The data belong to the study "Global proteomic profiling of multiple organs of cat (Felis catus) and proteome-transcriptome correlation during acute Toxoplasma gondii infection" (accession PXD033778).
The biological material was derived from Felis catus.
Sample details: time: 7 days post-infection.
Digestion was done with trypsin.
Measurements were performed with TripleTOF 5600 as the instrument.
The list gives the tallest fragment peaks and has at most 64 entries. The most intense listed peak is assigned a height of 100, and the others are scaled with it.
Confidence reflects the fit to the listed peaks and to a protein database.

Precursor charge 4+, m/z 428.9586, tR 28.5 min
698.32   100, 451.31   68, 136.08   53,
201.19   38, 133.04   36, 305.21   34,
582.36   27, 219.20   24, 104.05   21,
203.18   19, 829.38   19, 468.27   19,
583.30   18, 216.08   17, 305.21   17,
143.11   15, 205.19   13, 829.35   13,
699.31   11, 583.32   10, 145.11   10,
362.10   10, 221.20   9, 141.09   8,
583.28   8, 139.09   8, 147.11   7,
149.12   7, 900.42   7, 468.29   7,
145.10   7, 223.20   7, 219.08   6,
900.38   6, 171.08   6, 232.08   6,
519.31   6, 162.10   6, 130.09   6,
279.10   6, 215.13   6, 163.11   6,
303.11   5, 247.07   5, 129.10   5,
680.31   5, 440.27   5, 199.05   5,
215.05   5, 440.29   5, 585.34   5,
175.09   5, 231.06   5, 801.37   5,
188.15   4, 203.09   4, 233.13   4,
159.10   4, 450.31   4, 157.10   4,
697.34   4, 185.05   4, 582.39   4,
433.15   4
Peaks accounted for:
104.05  M immonium
133.04  C(cam) immonium
136.08  Y immonium
231.06  internal-DD
247.07  internal-DM
303.11  internal-AAC[+57.0215]
305.21  whole tag
362.10  internal-DDM
451.31  y1
468.27  b1
582.36  y2
583.30  b2
680.31  b3-H2O
698.32  b3
801.37  a4
829.38  b4
900.42  b5
Leading candidate: [+304.2054]-YDDMAAC[+57.0215]MK[+304.2054] (99%)
PTMs: an iTRAQ 8-plex tag on the N-terminus, carbamidomethylation on C7 and an iTRAQ 8-plex tag on K9; Chemical formula: C58[13C]14H117N17[15N]2O22S3; Monoisotopic mass: 1711.8193 Da; Explained intensity: 53%; Cleavages seen: 7 of 8; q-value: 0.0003; Source protein: 14-3-3 domain-containing protein (YWHAZ, A0ABI7YC41); Location: 19-27; Precursor neutral mass: 1711.805 Da